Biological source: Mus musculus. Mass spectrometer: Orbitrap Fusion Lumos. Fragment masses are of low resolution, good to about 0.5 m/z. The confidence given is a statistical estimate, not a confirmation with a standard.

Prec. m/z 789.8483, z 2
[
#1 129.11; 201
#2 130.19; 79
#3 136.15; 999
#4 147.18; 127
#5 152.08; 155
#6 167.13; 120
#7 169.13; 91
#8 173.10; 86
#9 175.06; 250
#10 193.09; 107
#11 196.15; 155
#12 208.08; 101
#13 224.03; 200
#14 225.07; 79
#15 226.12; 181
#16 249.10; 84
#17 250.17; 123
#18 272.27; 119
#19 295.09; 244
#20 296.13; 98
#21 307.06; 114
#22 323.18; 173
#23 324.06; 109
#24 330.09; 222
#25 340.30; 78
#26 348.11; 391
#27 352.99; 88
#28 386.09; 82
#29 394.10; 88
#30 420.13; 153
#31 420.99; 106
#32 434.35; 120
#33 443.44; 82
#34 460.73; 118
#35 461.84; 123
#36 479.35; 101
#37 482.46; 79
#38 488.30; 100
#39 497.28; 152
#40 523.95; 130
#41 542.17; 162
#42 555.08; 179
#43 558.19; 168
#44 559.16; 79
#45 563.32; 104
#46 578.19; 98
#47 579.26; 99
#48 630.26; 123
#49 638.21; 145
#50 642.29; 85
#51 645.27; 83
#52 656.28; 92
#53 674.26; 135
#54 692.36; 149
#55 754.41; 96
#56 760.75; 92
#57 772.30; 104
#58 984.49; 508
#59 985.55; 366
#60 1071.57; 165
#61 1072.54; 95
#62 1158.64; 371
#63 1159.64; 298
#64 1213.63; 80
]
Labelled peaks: y1 +R = 175.06, y5 = 558.19, y6 +S = 645.27, y9 +PQN = 984.49, y10 +S = 1071.57, y11 +S = 1158.64, b7 = 692.36, b3-H3PO4 = 224.03, b4-H3PO4 = 323.18, b6-H3PO4 = 497.28, b7-H2O = 674.26, y5 iso1 = 559.16, y9 iso1 = 985.55, y10 iso1 = 1072.54, y11 iso1 = 1159.64
Interpretation: GS(+79.97)PVSSPQNSPGTQR
Assignment confidence: high, 98%
Molecular formula: C60H100N21O27P
Intensity explained: 32%
Protein's organism: Mus musculus
Measured neutral mass: 1577.682 Da